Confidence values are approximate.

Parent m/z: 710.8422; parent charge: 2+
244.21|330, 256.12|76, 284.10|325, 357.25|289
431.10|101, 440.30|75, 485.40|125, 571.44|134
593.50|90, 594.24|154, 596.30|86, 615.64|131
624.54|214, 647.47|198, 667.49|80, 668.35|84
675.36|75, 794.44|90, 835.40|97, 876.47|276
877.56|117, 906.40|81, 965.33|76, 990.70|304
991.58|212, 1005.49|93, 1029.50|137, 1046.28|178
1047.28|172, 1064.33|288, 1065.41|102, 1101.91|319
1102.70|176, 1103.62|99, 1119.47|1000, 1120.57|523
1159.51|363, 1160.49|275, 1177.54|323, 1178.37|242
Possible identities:
- (+42.01)-MQENGTFDVLPK - fair
Precursor neutral mass: 1419.670 Da
Fragment matches: 244.21 y2+ | 284.10 b2-H2O+ | 357.25 y3+ | 431.10 b3+ | 571.44 y5+ | 624.54 y11++ | 675.36 a6+ | 876.47 y8+ | 877.56 y8+ 13C | 965.33 b8+ | 990.70 y9+ | 991.58 y9+ 13C | 1064.33 b9+ | 1065.41 b9+ 13C | 1119.47 y10+ | 1120.57 y10+ 13C | 1159.51 b10-H2O+ | 1177.54 b10+ | 1178.37 b10+ 13C

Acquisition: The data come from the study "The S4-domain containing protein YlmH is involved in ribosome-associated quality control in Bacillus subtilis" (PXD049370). The sample is from Bacillus subtilis subsp. subtilis str. 168. Sample conditions: strain: 168; material: cells; medium: LB; extract: anti-FLAG affinity pull-down, in-gel tryptic digest. Proteins were subjected to digestion with trypsin. Data acquired on Q Exactive Plus. Fragment tolerance: 0.5 m/z.